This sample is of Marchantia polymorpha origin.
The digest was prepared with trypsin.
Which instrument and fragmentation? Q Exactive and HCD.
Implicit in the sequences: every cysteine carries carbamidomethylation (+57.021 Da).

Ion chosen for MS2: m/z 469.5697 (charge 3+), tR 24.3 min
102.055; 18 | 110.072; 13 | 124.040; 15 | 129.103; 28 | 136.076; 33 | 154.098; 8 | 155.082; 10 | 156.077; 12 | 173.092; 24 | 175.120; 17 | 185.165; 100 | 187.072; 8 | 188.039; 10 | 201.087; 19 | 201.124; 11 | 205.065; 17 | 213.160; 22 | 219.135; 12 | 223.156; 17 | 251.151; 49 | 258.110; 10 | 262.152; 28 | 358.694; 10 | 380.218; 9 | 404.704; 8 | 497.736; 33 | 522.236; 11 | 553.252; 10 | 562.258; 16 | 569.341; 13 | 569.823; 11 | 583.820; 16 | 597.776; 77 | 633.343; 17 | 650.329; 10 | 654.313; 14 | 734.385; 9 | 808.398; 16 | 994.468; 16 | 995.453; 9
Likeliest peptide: VIAEGEGTKMESR (very strong, 99%)
Monoisotopic mass: 1405.6871 Da
Error: +0.1 ppm
Intensity explained: 58%
Observed mass: 1405.687 Da
Residues the ladder does not order: G5-E6, G7-T8, M10-E11
Peak annotations: 175.120: y1, 262.152: y2, 522.236: y4, 650.329: y5, 808.398: y7, 404.704: y7 2+, 994.468: y9, 497.736: y9 2+, 562.258: y10 2+, 597.776: y11 2+, 654.313: y12 2+, 213.160: b2, 553.252: y10-H2O 2+, 185.165: a2, 173.092: int AE-CO, 187.072: int EG, 201.087: int AE, 258.110: int AEG, 102.055: E immonium